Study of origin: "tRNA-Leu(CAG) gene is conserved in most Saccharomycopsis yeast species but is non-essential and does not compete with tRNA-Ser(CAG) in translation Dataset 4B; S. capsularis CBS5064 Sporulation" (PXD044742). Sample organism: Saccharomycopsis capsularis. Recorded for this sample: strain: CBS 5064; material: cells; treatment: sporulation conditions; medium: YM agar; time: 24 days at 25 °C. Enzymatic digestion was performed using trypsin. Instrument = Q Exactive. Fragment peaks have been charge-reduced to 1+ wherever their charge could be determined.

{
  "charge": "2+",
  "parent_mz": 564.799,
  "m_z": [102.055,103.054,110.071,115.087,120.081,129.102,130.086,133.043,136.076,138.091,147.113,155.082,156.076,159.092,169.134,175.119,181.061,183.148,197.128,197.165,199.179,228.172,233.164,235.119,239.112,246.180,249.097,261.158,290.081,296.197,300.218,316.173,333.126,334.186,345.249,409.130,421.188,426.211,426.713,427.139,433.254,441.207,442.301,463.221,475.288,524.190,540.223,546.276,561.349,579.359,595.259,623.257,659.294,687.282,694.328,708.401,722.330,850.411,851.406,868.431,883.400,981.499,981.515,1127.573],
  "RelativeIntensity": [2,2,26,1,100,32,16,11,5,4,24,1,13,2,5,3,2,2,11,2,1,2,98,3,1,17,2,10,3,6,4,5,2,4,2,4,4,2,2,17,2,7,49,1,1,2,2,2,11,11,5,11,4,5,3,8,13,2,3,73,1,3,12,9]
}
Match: FIC(cam)EHPVVK, 0.99
Mods: carbamidomethylation on C3; Formula: C52H81N13O13S; Matched intensity: 82%; Bond coverage: 8 of 8; Protein: Succinate-semialdehyde dehydrogenase (DASC09_010350, A0AAV5QH55); Residues: 256-264; Neutral mass: 1127.583 Da; Residues the ladder does not order: none
Annotated peaks: {"102.055": "immonium E", "110.071": "immonium H", "120.081": "immonium F", "129.102": "y1-H2O", "130.086": "y1-NH3", "133.043": "immonium C(cam)", "147.113": "y1", "169.134": "int PV-CO", "197.128": "int PV", "228.172": "y2-H2O", "233.164": "a2", "235.119": "int HP", "246.180": "y2", "261.158": "b2", "290.081": "int C(cam)E", "296.197": "int PVV", "334.186": "int HPV", "345.249": "y3", "409.130": "int C(cam)EH-H2O", "421.188": "b3", "426.211": "y7-NH3²⁺", "427.139": "int C(cam)EH", "433.254": "int HPVV", "442.301": "y4", "524.190": "int C(cam)EHP", "540.223": "int IC(cam)EH", "579.359": "y5", "659.294": "a5", "687.282": "b5", "708.401": "y6", "851.406": "y7-NH3", "868.431": "y7", "981.515": "y8"}